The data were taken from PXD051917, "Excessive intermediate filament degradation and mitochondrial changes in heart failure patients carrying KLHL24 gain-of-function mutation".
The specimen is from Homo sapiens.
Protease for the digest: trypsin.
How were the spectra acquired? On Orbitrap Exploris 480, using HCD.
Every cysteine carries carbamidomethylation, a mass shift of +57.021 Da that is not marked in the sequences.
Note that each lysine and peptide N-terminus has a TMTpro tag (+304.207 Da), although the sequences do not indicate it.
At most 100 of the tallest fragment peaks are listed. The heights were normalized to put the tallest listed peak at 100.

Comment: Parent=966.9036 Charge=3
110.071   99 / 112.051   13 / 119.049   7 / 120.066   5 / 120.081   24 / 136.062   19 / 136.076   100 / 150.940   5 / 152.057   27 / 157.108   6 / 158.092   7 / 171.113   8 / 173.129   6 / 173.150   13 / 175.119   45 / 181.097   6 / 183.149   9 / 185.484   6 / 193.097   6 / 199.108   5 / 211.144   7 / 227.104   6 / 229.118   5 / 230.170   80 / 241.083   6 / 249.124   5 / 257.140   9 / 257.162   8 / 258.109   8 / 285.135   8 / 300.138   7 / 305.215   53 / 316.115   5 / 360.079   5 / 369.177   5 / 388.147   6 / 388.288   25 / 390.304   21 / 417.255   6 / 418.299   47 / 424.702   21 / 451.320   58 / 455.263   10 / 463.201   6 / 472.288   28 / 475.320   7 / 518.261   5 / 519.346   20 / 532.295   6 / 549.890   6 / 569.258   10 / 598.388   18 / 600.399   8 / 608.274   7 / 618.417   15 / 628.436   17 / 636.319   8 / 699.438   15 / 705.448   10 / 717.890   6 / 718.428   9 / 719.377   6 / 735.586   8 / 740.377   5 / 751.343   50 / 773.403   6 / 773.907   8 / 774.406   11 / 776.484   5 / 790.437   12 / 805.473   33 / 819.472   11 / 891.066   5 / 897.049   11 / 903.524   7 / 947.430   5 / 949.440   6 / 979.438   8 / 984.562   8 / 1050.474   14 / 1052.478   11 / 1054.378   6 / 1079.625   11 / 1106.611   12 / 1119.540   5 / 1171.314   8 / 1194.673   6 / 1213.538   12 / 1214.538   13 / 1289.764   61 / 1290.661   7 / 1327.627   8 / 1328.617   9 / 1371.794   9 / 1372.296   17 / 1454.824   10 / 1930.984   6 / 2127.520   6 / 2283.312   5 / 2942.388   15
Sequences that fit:
1. LTVSAGGSEAKPLIFTFVPTVR | 99%
Calculated monoisotopic mass: 2897.6876 Da; Precursor mass error: +0.5 ppm; Share of listed intensity explained: 31%; Cleavages seen: 12 of 21; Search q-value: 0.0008; Neutral mass: 2897.689 Da
Fragment annotation: 120.081 imm(F) | 157.108 y1-18 | 158.092 y1-17 | 175.119 y1 | 257.162 y2-17 | 305.215 intact tag | 390.304 a1 | 418.299 b1 | 455.263 y4-17 | 472.288 y4 | 519.346 b2 | 600.399 b3-18 | 618.417 b3 | 705.448 b4 | 718.428 y6 | 776.484 b5 | 805.473 b11^2 | 819.472 y7 | 897.049 y13^2 | 1079.625 y9 | 1106.611 b9 | 1289.764 y11